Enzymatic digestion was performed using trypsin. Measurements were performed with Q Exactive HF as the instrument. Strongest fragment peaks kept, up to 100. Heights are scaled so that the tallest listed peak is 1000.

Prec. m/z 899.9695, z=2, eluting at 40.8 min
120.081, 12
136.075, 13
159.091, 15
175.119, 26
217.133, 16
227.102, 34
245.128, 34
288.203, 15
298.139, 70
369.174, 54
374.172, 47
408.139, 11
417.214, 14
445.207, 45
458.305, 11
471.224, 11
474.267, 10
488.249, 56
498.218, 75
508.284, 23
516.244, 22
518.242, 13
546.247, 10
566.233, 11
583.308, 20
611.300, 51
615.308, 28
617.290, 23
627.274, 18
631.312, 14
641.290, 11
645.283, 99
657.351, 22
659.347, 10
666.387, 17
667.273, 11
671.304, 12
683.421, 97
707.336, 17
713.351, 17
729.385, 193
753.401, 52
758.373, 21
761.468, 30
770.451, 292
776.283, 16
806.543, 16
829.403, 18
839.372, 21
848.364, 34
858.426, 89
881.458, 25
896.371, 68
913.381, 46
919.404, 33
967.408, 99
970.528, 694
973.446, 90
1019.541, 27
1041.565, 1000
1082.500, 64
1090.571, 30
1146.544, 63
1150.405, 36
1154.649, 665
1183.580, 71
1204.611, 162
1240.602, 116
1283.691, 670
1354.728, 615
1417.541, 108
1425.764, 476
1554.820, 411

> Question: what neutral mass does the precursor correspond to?
That works out to 1797.924 Da: (m/z − 1.00728) × 2.

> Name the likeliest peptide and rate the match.
FPEAAELAAESPQGILR, probability 0.99

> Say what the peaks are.
m/z 120.08: F immonium
m/z 175.12: y1
m/z 217.13: a2
m/z 227.10: int PE
m/z 245.13: b2
m/z 288.20: y2
m/z 298.14: int PEA
m/z 369.17: int PEAA
m/z 374.17: b3
m/z 417.21: a4
m/z 445.21: b4
m/z 458.31: y4
m/z 488.25: a5
m/z 498.22: int PEAAE
m/z 516.24: b5
m/z 611.30: int PEAAEL
m/z 617.29: a6
m/z 627.27: b6-H2O
m/z 645.28: b6
m/z 666.39: y6-NH3
m/z 683.42: y6
m/z 758.37: b7
m/z 770.45: y7
m/z 829.40: b8
m/z 970.53: y9
m/z 1041.57: y10
m/z 1154.65: y11
m/z 1283.69: y12
m/z 1354.73: y13
m/z 1425.76: y14
m/z 1554.82: y15

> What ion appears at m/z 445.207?
The ion at m/z 445.207 is b4, corresponding to the first 4 residues (FPEA), charge 1+.